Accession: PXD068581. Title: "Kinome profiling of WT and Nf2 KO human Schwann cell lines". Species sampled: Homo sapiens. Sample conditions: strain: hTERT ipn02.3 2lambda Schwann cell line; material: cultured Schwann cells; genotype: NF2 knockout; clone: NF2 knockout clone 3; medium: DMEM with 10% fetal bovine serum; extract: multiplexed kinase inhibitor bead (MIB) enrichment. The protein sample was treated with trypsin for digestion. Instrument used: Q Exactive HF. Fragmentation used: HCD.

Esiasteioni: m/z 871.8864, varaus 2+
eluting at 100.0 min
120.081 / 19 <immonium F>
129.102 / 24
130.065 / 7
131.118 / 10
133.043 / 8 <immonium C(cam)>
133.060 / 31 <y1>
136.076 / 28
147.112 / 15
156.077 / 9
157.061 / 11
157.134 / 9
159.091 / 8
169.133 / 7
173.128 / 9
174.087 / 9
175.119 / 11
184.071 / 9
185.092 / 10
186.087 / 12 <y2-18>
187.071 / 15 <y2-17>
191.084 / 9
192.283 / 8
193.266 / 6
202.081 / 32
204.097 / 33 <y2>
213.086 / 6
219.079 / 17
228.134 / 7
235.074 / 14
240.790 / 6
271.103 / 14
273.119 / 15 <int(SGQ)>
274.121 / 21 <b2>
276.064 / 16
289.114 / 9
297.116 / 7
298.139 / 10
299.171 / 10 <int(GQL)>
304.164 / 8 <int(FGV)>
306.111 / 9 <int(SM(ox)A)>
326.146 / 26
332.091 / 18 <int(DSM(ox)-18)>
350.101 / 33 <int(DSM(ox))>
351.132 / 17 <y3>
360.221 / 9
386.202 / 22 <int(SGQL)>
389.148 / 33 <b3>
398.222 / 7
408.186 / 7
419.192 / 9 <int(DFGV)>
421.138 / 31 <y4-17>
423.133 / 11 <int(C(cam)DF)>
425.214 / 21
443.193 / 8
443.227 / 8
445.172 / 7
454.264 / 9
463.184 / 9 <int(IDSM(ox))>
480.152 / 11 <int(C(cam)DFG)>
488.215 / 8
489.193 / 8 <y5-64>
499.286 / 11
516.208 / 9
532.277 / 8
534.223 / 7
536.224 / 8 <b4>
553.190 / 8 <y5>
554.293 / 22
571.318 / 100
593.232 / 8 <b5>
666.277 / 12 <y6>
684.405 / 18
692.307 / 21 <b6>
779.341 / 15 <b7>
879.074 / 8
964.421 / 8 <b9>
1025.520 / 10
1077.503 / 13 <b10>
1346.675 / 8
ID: LC(cam)DFGVSGQLIDSM(ox)AN
Match confidence: 99%
Formula: C72H115N19O27S2
Error: -3.9 ppm
Intensity explained: 42%
Cleavages seen: 12 of 15
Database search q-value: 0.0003